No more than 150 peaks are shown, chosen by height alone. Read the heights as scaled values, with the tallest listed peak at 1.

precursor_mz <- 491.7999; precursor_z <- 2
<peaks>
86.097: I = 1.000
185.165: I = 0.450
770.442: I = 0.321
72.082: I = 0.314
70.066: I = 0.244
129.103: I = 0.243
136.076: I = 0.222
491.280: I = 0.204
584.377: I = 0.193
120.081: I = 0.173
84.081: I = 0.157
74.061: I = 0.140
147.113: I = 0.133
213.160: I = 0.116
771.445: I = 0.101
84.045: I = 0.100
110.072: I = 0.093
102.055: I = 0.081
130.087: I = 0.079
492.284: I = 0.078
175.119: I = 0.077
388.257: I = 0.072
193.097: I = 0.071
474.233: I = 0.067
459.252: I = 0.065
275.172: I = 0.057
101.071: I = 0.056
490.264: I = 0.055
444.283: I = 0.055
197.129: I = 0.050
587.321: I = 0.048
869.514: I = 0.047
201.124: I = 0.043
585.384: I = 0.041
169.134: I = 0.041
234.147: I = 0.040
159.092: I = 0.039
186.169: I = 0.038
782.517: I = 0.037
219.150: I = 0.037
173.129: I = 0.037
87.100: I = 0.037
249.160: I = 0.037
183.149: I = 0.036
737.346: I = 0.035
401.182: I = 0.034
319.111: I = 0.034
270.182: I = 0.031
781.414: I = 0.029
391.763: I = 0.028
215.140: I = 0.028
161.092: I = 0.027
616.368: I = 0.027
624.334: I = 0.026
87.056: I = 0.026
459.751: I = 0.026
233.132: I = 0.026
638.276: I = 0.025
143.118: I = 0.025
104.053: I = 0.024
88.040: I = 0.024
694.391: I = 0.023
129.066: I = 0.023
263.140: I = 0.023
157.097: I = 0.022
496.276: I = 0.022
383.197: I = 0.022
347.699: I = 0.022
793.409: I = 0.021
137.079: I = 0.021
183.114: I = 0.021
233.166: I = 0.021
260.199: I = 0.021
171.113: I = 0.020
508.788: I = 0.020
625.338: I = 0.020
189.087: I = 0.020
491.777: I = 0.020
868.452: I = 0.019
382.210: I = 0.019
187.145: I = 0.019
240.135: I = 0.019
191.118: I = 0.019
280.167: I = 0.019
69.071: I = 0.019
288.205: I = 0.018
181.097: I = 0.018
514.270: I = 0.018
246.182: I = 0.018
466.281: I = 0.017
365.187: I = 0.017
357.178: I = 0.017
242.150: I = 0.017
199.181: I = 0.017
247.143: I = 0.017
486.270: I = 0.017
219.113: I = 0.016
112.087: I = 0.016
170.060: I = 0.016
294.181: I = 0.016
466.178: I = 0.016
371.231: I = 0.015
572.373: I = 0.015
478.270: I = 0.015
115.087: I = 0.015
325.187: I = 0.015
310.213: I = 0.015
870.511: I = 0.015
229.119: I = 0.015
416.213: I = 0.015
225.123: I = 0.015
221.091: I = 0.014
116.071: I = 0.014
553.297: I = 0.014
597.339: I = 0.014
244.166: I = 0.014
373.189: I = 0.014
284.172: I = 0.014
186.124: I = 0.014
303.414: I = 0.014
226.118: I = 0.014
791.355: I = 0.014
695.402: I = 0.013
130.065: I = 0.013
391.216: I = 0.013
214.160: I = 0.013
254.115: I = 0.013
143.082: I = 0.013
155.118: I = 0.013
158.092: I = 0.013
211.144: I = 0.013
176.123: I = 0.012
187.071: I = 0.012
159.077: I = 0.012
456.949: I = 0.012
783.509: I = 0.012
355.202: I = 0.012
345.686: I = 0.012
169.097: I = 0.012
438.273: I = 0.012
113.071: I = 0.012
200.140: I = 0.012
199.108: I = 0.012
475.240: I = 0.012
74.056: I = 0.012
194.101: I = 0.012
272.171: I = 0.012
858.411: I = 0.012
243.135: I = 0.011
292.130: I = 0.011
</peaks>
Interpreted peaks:
y1	147.113
y3	275.172
y4	388.257
y5(2+)	244.166
y6	584.377
y8	770.442
y9	869.514
b2	213.160
b3	270.182
b5	496.276
y1-18	129.103
y1-17	130.087
y2-18	200.140
y2-17	201.124
y4-17	371.231
b5-18	478.270
a2	185.165
int GA-28	101.071
int GA	129.066
int LG-28	143.118
int VG	157.097
int GE-28	159.077
int PV-28	169.134
int LG	171.113
int GE	187.071
int PV	197.129
int LGA	242.150
int PVL	310.213
int PVLGA	438.273
imm(P)	70.066
imm(V)	72.082
imm(E-18)	84.045
imm(K-17)	84.081
imm(L/I)	86.097
imm(E)	102.055
imm(L/I) 13C	87.100
a2 13C	186.169
y6 13C	585.384
y8 13C	771.445
y9 13C	870.511
Call: LVGEPVLGAK (confidence 99%)
PTMs: none
Molecular formula: C45H79N11O13
Calculated mass: 981.5859 Da
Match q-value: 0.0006
From protein: Superkiller complex protein 2 (SKIC2, Q15477)
Protein positions: 1216-1225
Observed mass: 981.585 Da
Order not shown by the fragments: G8-A9

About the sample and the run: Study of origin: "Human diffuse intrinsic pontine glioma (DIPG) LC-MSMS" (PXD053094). The sample under study is from Homo sapiens. Recorded for this sample: material: anti-Flag immunoprecipitate from whole-cell lysate; extract: Flag affinity pull-down, SDS-PAGE gel bands. The digest was prepared with trypsin. The measurements used Q Exactive HF as the mass spectrometer and HCD for fragmentation.